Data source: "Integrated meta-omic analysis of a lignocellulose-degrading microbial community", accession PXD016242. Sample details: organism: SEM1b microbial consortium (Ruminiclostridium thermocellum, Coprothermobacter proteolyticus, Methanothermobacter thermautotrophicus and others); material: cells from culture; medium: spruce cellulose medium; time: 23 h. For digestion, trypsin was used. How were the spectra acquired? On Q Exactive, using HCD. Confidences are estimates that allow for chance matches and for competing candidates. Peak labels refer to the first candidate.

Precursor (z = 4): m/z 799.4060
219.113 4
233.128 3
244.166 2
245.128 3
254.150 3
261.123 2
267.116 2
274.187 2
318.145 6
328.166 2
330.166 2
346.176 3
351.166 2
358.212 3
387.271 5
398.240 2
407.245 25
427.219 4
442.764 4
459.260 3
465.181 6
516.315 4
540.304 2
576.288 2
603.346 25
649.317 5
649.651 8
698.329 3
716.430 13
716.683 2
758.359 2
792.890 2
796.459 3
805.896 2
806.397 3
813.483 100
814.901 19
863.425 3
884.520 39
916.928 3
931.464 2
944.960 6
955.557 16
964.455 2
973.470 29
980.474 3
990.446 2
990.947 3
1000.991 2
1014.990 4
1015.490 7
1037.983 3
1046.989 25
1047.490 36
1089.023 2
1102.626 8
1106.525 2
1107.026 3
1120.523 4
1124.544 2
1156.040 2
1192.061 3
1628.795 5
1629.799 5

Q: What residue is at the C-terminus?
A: Arginine, written R.

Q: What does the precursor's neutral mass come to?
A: The value is 3193.595 Da, the product of (m/z − 1.00728) and 4.

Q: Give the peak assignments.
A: y_2 274.187 | y_3 387.271 | y_4 516.315 | y_5 603.346 | y_6 716.430 | y_7 813.483 | y_7^2 407.245 | y_8 884.520 | y_8^2 442.764 | y_9 955.557 | y_10 1102.626 | b_3 358.212 | b_4 459.260 | b_8 980.474 | b_13 1628.795 | b_13^2 814.901 | b_14^2 863.425 | b_15^2 944.960 | b_16^2 973.470 | b_16^3 649.317 | b_17^2 1046.989 | b_17^3 698.329 | b_18^2 1120.523 | b_19^2 1156.040 | y_7-NH3 796.459 | y_7-H2O^2 398.240 | b_13-H2O^2 805.896 | b_17-H2O^2 1037.983 | int FA 219.113 | int YP-CO 233.128 | int PF 245.128 | int YP 261.123 | int PYG 318.145 | int PFT-H2O 328.166 | int LSE 330.166 | int PFT 346.176 | int PLSE 427.219 | int PYGM[Oxidation] 465.181 | int PLSEI 540.304 | b_16^3+i 649.651 | b_13-H2O^2+i 806.397 | b_17^2+i 1047.490 | b_13+i 1629.799

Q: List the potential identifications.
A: LPFTYKDDLRDTYPYGM[Oxidation]FAAPLSEIVR
How sure: confident, 98%
Alternatives: none close